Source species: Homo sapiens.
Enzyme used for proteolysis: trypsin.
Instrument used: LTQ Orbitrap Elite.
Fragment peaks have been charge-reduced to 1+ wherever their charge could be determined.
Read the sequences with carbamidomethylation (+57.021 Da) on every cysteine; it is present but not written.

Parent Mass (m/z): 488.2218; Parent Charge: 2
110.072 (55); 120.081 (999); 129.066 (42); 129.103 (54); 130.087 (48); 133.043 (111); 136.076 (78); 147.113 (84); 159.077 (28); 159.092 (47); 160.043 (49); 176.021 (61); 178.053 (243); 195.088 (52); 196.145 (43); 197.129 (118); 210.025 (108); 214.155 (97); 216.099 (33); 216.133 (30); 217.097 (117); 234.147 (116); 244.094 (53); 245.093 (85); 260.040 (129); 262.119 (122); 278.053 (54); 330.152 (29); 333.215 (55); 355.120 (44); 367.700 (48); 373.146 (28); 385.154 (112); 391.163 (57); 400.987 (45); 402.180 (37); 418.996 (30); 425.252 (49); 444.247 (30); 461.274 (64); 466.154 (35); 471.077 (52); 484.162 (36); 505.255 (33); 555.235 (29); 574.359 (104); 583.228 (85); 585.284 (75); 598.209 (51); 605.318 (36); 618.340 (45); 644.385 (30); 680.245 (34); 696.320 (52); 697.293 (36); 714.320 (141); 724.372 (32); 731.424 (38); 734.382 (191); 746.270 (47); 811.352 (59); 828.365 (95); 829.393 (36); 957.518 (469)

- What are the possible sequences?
  FNECGHVL
Probability correct: 0.99
Other candidates: -

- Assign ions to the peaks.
  y4: 425.252
y5 +C: 585.284
y6 +E: 714.320
y7 +N: 828.365
b2 +FN: 262.119
b3 +E: 391.163
b6(2+) +CGH: 373.146
y6-H2O: 696.320
y7-NH3: 811.352
b2-NH3: 245.093
internal CGH: 355.120
internal ECGH: 484.162
imm. H: 110.072
imm. F: 120.081
imm. C(cam): 133.043

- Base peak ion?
  The identity of the m/z 120.081 peak is imm. F: the immonium ion of phenylalanine.

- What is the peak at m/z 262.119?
  The ion observed at m/z 262.119 is b2. It represents the first 2 residues (FN), charge 1+.

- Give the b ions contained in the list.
  b2, b3 and b6.